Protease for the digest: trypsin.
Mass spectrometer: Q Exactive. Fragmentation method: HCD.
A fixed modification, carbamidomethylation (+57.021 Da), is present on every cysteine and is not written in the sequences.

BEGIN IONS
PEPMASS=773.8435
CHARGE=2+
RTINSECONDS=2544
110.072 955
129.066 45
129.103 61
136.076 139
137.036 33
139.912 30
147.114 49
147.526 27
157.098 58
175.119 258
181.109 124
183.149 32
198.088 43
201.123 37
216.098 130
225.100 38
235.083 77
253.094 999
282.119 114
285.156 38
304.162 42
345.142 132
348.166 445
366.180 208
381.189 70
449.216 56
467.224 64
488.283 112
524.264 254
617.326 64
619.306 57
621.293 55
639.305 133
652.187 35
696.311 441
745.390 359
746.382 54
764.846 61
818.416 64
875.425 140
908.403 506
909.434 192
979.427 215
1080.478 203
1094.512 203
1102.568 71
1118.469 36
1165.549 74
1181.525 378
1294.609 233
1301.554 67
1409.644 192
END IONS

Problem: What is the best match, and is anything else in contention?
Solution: HDITTAPDGDYWR 0.90

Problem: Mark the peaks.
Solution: b_2+ (253.09); immonium H (110.07); b_9+ (908.40); b_3-H2O+ (348.17); y_5+ (696.31); y_10+ (1181.53); y_1+ (175.12); y_3+ (524.26); y_11+ (1294.61); y_8+ (979.43); b_3+ (366.18); y_9+ (1080.48); y_12+ (1409.64); immonium Y (136.08); b_6+ (639.31); b_2-H2O+ (235.08); b_4+ (467.22); prec-H2O++ (764.85); b_4-H2O+ (449.22); b_6-H2O+ (621.29); a_2+ (225.10)

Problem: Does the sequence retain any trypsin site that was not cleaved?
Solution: Zero missed sites.

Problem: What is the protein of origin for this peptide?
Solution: Carboxypeptidase Z (CPZ, Q66K79), residues 530 to 542.